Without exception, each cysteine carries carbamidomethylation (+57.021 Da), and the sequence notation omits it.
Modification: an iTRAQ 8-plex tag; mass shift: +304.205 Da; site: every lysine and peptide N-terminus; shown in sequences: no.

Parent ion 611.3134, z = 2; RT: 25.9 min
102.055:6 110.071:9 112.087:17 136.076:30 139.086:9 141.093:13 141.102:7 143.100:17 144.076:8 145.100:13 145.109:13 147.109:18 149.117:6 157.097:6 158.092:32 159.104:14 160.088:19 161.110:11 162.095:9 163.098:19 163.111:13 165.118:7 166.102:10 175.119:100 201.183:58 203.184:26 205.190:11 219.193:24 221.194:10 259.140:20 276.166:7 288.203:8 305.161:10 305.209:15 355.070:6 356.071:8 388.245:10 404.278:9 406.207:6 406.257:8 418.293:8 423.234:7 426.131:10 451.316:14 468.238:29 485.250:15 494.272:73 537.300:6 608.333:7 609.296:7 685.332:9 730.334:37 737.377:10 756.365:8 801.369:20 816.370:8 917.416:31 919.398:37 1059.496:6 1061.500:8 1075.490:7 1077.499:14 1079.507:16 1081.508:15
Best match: TMAEYFR (prob. 95%)
Calculated mass: 1220.6166 Da; Precursor error: -3.6 ppm; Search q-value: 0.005; Specificity: one end was not made by the enzyme; Stretches of unproven order: Y5-F6
Fragment annotation:
175.119  y1
158.092  y1-NH3
136.076  imm Y
112.087  imm R-NH3
485.250  y3
305.161  y2-NH3
737.377  b4
685.332  y5
816.370  y6
406.257  b1
608.333  b3
102.055  imm E
537.300  b2

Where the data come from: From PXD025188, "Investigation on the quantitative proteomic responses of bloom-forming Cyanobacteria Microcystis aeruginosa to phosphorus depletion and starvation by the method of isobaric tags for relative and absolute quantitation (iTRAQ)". Origin (species): Microcystis aeruginosa. Sample conditions: strain: FACHB-905; material: cells; medium: BG-11 with varied phosphorus; time: 7 days; mixed conditions: phosphorus 5.4 mg/L (2 replicates), 0.054 mg/L (3 replicates), 0 mg/L (3 replicates); fraction: SCX fraction 6. The peptides come from proteins digested with trypsin. Instrument: Q Exactive HF, HCD.